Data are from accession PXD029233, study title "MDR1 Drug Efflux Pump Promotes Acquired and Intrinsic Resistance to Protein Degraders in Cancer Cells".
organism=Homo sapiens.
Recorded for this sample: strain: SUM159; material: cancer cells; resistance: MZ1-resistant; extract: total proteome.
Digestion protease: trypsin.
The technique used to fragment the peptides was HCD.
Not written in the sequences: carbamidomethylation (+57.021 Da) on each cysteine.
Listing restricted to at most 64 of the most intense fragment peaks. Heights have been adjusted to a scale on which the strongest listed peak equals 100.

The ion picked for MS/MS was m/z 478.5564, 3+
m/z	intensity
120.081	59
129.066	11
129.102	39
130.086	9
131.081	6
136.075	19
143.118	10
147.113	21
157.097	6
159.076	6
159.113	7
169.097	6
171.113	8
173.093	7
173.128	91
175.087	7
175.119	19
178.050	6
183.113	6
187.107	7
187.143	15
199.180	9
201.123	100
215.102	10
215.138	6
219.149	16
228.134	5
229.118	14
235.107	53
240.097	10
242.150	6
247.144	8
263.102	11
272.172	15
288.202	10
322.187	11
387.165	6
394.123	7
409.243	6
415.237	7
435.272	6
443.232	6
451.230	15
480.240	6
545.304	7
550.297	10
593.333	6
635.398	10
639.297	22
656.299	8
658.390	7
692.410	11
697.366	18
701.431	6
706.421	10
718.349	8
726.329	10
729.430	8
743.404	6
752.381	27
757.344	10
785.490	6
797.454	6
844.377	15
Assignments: 147.113 [y1] | 656.299 [y6] | 757.344 [y7] | 844.377 [y8] | 263.102 [b2] | 129.102 [y1-H2O] | 130.086 [y1-NH3] | 235.107 [a2] | 120.081 [imm F]
Matches:
* DFVDLSTGEDAHK (90%)
Mods: none; Chemical formula: C61H92N16O24; Monoisotopic mass: 1432.6470 Da; Matched intensity: 24%; Cleavages seen: 5 of 12; Source protein: Translation initiation factor eIF2 assembly protein (CDC123, O75794); Position in protein: 309-321; Order not shown by the fragments: D1-F2, V3-L5, G8-H12